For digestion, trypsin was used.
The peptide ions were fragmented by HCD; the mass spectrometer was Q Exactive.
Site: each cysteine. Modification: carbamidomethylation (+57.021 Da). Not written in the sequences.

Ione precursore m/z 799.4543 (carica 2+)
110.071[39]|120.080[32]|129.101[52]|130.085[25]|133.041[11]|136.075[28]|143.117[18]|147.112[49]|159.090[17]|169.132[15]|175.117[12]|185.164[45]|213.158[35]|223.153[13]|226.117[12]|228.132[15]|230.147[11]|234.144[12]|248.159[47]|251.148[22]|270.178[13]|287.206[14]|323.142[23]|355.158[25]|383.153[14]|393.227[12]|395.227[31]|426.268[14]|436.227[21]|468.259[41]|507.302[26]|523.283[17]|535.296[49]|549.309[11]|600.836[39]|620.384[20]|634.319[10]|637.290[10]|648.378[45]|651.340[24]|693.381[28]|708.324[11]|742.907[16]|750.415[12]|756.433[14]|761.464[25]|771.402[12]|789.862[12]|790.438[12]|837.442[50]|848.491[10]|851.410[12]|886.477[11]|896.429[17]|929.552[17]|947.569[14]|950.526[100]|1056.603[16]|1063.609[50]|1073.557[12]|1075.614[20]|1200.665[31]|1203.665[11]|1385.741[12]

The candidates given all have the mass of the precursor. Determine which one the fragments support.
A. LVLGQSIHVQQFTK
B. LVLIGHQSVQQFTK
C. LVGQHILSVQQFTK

C fits best. Compare the matched b and y ions: 14 for A, 16 for B and 23 for C.

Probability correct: 0.99
Explained peaks: 110.071: immonium H, 120.080: immonium F, 129.101: y1-H2O, 130.085: y1-NH3, 147.112: y1, 185.164: a2, 213.158: b2, 223.153: int. HI-CO, 228.132: int. VQ, 230.147: y2-H2O, 248.159: y2, 251.148: int. HI, 270.178: b3, 323.142: int. GQH, 395.227: y3, 436.227: int. GQHI, 507.302: a5, 523.283: y4, 535.296: b5, 600.836: y10++, 620.384: a6, 634.319: y5-NH3, 648.378: b6, 651.340: y5, 693.381: y12++, 742.907: y13++, 750.415: y6, 761.464: b7, 790.438: prec-H2O++, 837.442: y7, 848.491: b8, 929.552: b9-H2O, 947.569: b9, 950.526: y8, 1063.609: y9, 1075.614: b10, 1200.665: y10, 1203.665: b11, 1385.741: y12